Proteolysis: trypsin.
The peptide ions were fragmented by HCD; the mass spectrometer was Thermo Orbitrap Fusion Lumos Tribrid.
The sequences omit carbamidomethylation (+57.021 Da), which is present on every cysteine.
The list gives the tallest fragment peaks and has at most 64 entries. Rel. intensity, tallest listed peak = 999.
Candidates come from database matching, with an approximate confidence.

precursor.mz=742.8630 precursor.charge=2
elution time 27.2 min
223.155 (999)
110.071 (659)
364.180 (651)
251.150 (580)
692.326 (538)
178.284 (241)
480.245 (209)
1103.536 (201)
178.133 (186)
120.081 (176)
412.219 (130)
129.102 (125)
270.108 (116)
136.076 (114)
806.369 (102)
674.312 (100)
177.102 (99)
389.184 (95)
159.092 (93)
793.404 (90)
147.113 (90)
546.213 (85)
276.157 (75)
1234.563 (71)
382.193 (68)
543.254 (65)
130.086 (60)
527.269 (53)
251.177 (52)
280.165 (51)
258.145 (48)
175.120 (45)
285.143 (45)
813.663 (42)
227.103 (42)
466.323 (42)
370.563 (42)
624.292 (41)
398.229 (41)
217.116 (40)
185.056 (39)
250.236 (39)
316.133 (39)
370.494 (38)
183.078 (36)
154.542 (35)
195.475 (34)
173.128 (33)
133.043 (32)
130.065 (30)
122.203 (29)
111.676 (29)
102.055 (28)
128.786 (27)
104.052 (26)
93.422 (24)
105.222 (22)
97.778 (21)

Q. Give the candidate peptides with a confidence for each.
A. HIMPSLNPDGFEK - very strong, 99%

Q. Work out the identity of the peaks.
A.
m/z 147.113: y1
m/z 276.157: y2
m/z 480.245: y4
m/z 692.326: y6
m/z 806.369: y7
m/z 1103.536: y10
m/z 251.150: b2
m/z 382.193: b3
m/z 793.404: b7
m/z 129.102: y1-H2O
m/z 130.086: y1-NH3
m/z 258.145: y2-H2O
m/z 674.312: y6-H2O
m/z 364.180: b3-H2O
m/z 223.155: a2
m/z 270.108: PDG internal
m/z 316.133: MPS internal
m/z 412.219: PSLN internal
m/z 102.055: imm(E)
m/z 104.052: imm(M)
m/z 110.071: imm(H)
m/z 120.081: imm(F)

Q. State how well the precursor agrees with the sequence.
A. The calculated m/z is 742.8638, so the error is -1.0 ppm.